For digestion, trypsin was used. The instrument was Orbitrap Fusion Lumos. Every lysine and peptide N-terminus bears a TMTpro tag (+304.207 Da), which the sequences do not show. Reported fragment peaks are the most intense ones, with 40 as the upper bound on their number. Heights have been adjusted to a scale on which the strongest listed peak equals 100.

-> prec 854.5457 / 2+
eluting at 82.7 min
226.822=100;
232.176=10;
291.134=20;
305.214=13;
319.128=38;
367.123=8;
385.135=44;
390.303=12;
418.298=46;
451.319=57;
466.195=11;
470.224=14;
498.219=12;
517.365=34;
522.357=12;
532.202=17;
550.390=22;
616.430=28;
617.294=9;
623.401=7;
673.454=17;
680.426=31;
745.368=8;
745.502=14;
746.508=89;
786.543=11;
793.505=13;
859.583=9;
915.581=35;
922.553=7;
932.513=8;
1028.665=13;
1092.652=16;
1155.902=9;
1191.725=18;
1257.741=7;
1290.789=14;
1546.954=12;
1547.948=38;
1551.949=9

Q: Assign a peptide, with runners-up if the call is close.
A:
#1 LVVGLEIGTAK, probability 0.99

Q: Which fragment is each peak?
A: 305.214 whole tag, 390.303 a1+, 418.298 b1+, 451.319 y1+, 517.365 b2+, 522.357 y2+, 616.430 b3+, 623.401 y3+, 673.454 b4+, 680.426 y4+, 786.543 b5+, 793.505 y5+, 915.581 b6+, 922.553 y6+, 1028.665 b7+, 1092.652 y8+, 1191.725 y9+, 1290.789 y10+

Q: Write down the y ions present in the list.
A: y1, y2, y3, y4, y5, y6, y8, y9 and y10.

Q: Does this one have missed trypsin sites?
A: It has none.

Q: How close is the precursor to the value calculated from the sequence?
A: Expected m/z 854.5469; deviation -1.3 ppm.